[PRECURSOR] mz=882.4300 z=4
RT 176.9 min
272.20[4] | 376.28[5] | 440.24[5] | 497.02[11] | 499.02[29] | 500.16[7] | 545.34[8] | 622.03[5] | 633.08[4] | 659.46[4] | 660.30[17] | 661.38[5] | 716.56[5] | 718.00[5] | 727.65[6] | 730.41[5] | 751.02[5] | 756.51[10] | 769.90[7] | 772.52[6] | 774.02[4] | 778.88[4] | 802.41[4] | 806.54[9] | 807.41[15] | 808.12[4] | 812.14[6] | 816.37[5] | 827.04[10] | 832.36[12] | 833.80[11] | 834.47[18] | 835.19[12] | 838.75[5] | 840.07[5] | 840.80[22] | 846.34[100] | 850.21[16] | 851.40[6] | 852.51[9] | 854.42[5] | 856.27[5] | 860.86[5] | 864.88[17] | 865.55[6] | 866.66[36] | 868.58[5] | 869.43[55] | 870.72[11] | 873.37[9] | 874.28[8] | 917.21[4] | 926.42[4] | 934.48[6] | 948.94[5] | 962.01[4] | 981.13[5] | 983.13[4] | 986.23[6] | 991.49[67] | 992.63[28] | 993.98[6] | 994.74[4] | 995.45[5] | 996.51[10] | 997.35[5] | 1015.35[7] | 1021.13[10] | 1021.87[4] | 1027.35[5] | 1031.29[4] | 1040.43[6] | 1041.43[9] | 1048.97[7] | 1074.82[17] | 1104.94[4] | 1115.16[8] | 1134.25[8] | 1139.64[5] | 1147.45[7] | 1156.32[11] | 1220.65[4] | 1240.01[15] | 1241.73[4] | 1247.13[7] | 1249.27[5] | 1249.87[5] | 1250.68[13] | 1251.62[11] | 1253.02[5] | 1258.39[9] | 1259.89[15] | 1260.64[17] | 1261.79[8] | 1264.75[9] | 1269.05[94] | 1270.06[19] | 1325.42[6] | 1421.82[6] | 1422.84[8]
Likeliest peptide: [TMT6plex]-VTDDFAIPETLDLDFINVGTSPPEQLC[Carbamidomethyl]PR plus a calcium ion in place of two protons (+37.947 Da), site not determined - low
Fragment annotation:
272.20,y_2
802.41,y_6
996.51,y_8
499.02,y_8++
934.48,y_16++
1104.94,y_19++
1269.05,y_22++
660.30,b_4
807.41,b_5
991.49,b_7
661.38,b_4 M+1
992.63,b_7 M+1
997.35,y_8 M+1

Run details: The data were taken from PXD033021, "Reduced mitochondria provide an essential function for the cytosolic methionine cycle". Biological source: Paratrimastix pyriformis. Conditions of this sample: material: cells; tmt channels: differential centrifugation subcellular fractions (LOPIT). For digestion, trypsin was used. Run on Orbitrap Fusion, fragmented with CID. Fragment m/z values are accurate only to about 0.5.